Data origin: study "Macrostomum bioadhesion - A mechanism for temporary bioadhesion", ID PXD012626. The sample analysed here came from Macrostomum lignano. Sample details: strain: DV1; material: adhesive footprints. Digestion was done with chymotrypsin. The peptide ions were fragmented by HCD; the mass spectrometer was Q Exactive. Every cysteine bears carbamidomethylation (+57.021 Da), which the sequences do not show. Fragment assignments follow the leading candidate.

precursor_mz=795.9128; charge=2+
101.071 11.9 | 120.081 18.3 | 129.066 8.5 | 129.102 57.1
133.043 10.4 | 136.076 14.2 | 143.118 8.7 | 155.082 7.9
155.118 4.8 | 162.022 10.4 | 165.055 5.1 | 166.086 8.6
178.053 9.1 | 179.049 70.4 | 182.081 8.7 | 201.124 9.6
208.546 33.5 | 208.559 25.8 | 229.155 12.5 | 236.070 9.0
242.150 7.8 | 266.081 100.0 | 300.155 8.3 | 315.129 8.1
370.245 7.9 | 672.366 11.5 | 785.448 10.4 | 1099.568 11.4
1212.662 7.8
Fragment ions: Imm-Q 101.07, Imm-C(cam) 133.04, y1 179.05, internal IS 201.12, internal QI 242.15, y2 266.08, internal ADL 300.16, internal QAD 315.13, b3 370.25, b6 672.37, b7 785.45, b10 1099.57, b11 1212.66
Top candidate: KQISSQIQADLISC (very high, 99%)
PTMs: only the fixed ones | Error: +1.7 ppm | Backbone bonds with an ion: 7 of 13 | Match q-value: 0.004 | Neutral mass: 1589.811 Da